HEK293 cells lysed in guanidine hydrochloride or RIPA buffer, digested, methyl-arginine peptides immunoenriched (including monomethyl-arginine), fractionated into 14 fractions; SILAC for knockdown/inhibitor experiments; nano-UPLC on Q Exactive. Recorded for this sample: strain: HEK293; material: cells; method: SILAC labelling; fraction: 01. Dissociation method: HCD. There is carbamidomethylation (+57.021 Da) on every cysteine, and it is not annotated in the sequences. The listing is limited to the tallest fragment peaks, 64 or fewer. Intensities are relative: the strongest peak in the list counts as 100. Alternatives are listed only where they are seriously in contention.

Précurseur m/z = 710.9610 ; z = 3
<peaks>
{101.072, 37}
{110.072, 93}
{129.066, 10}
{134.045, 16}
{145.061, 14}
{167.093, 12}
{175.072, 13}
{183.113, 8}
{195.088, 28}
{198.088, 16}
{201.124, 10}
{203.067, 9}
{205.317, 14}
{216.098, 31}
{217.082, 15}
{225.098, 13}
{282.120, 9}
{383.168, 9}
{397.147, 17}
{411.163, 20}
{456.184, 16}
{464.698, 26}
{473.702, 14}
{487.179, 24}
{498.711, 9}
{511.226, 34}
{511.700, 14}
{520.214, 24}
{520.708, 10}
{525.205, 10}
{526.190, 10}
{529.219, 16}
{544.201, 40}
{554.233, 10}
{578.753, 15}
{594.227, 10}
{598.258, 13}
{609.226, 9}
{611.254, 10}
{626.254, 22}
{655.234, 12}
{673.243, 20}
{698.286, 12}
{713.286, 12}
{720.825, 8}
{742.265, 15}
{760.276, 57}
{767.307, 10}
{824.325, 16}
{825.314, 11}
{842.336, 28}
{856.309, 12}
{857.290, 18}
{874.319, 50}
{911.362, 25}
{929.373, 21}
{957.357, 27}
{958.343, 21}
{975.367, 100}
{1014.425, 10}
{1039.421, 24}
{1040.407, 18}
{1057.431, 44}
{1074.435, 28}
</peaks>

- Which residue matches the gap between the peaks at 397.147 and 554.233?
  It works out to 157.086, which fits arginine (R) with citrullination (residue mass 157.085).

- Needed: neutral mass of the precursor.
  It comes to 2129.861 Da, via (m/z − 1.00728) × 3.

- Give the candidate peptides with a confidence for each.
  DSGHR[Deamidated]GSSGSQVTNSEGHSED
Confidence: 0.99

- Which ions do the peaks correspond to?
  Q immonium = 101.072 | H immonium = 110.072 | y1 = 134.045 | int(SG) = 145.061 | int(GH-CO) = 167.093 | a2 = 175.072 | int(VT-H2O) = 183.113 | int(GH) = 195.088 | int(SQ-H2O) = 198.088 | int(VT) = 201.124 | b2 = 203.067 | int(SQ) = 216.098 | int(SE) = 217.082 | int(HS) = 225.098 | int(SGH) = 282.120 | b4 = 397.147 | int(SEGH) = 411.163 | b10-H2O 2+ = 456.184 | y4 = 487.179 | b11-H2O 2+ = 520.214 | b11-NH3 2+ = 520.708 | y5-H2O = 526.190 | b11 2+ = 529.219 | y5 = 544.201 | b5 = 554.233 | b12 2+ = 578.753 | b6-NH3 = 594.227 | b6 = 611.254 | y6-H2O = 655.234 | y6 = 673.243 | b7 = 698.286 | y7-H2O = 742.265 | y7 = 760.276 | b8-H2O = 767.307 | b9-H2O = 824.325 | b9-NH3 = 825.314 | b9 = 842.336 | y8-H2O = 856.309 | y8-NH3 = 857.290 | y8 = 874.319 | b10-H2O = 911.362 | b10 = 929.373 | y9-H2O = 957.357 | y9-NH3 = 958.343 | y9 = 975.367 | b11-H2O = 1039.421 | b11-NH3 = 1040.407 | b11 = 1057.431 | y10 = 1074.435

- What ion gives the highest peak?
  That's y9 at m/z 975.367, in other words the last 9 residues (TNSEGHSED), charge 1+.